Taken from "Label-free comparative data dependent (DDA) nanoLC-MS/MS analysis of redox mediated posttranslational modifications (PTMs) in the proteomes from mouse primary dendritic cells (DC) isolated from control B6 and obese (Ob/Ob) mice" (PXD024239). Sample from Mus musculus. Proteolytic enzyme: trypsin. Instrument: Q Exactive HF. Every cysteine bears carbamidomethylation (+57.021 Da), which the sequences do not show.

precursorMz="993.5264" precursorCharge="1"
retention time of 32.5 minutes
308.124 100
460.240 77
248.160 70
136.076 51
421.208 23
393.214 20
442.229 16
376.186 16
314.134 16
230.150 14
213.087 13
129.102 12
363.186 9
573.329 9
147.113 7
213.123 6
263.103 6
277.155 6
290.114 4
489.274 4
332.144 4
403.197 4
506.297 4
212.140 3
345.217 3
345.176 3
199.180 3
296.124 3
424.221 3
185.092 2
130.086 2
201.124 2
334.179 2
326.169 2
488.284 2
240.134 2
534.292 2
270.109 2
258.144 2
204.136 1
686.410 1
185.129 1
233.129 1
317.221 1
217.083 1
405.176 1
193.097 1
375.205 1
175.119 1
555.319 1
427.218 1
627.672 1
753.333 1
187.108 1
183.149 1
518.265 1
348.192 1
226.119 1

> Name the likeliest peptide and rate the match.
SGYLLPDTK
Assignment confidence: confident, 99%

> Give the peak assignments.
y1-H2O: 129.102
imm Y: 136.076
y1: 147.113
internal PD-CO: 185.092
internal PD: 213.087
internal DT: 217.083
y2-H2O: 230.150
y2: 248.160
internal YL: 277.155
internal PDT-H2O: 296.124
b3: 308.124
internal PDT: 314.134
internal LPD: 326.169
y3-H2O: 345.176
y3: 363.186
a4: 393.214
b4-H2O: 403.197
b4: 421.208
internal LPDT: 427.218
y4-H2O: 442.229
y4: 460.240
a5: 506.297
b5: 534.292
y5-H2O: 555.319
y5: 573.329
y6: 686.410